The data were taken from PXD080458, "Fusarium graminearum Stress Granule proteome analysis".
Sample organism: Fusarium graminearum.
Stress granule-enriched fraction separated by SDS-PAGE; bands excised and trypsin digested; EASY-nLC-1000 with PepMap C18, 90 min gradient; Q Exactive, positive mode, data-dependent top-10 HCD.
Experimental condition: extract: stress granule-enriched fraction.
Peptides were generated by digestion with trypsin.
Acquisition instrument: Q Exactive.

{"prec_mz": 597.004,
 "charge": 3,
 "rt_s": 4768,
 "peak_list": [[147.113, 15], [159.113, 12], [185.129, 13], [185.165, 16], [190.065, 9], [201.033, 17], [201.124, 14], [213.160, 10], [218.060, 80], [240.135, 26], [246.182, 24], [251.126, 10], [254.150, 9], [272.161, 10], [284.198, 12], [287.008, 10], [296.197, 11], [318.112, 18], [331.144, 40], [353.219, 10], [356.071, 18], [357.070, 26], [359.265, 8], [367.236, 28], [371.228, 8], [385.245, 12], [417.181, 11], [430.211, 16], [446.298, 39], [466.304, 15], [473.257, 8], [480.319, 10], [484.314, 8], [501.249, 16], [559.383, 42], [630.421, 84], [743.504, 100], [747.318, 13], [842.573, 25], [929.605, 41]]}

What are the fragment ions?
y1 +K 147.113; y2 +V 246.182; y3 +I 359.265; y4 +S 446.298; y5 +L 559.383; y6 +A 630.421; y7 +L 743.504; y8 +V 842.573; y9 +S 929.605; b2 +GC[Carbamidomethyl] 218.060; b3 +I 331.144; b4 +V 430.211; b5 +A 501.249; b7 +MD 747.318; a2 190.065; a5 473.257; internal LA 185.129; internal IV-CO 185.165; internal LS 201.124; internal IV 213.160; internal ALS-H2O 254.150; internal ALS 272.161; internal IVA 284.198; internal AMD 318.112; internal SVLA 371.228; internal LALS 385.245; internal VAMD 417.181

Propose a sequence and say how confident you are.
GC[Carbamidomethyl]IVAMDLSVLALSIVK
Confidence: confident